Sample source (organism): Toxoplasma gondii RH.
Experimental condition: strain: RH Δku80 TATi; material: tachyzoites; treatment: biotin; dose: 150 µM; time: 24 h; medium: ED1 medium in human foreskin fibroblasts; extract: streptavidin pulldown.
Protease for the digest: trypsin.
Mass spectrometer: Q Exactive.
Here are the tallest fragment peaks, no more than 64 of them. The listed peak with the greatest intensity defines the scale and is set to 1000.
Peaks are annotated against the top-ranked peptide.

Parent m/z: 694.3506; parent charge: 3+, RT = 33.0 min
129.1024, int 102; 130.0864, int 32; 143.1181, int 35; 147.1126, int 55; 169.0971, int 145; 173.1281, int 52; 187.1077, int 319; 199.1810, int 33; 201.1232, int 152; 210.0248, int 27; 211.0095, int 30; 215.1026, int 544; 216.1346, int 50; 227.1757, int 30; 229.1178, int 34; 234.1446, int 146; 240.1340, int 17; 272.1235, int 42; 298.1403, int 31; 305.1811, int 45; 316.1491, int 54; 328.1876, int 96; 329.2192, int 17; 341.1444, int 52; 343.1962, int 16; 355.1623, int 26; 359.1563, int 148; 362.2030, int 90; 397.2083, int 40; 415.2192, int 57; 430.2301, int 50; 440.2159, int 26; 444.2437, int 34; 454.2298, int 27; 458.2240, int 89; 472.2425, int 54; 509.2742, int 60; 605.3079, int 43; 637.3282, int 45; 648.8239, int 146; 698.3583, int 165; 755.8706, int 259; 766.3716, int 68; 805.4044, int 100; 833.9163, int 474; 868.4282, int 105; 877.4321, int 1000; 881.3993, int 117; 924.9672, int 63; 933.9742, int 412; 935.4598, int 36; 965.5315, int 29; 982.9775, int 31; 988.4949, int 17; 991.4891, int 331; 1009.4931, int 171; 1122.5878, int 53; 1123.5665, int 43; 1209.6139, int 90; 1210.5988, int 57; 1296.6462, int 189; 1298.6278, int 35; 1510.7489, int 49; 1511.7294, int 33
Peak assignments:
y1+ +K 147.11
y2+ +S 234.14
y3+ +A 305.18
y4+ +G 362.20
y5+ +F 509.27
y6+ +Q 637.33
y7+ +E 766.37
y8+ +D 881.40
y9+ +K 1009.49
y10+ +I 1122.59
y11+ +S 1209.61
y11++ 605.31
y12+ +S 1296.65
y12++ 648.82
y13++ +V 698.36
y14+ +D 1510.75
y14++ 755.87
y15++ +V 805.40
y16++ +G 833.92
y17++ +S 877.43
y18++ +I 933.97
y19++ +D 991.49
b2+ +VD 215.10
b3+ +I 328.19
b4+ +S 415.22
b5+ +G 472.24
y1-H2O+ 129.10
y1-NH3+ 130.09
y2-H2O+ 216.13
y17-H2O++ 868.43
y18-H2O++ 924.97
y19-NH3++ 982.98
b4-H2O+ 397.21
b5-H2O+ 454.23
a2+ 187.11
a5+ 444.24
int. IS-CO 173.13
int. IS 201.12
int. DI 229.12
int. GVD 272.12
int. DIS-H2O 298.14
int. DIS 316.15
int. SIK 329.22
int. SGVD 359.16
Proposed sequence: VDISGVDVSSIKDEQFGASK
Chance of being right: 99%
Other contenders: none
Mods: none
Molecular formula: C89H145N23O34
Calculated monoisotopic mass: 2080.0324 Da
Intensity explained: 88%
Measured neutral mass: 2080.030 Da
Residues whose order the peaks leave open: none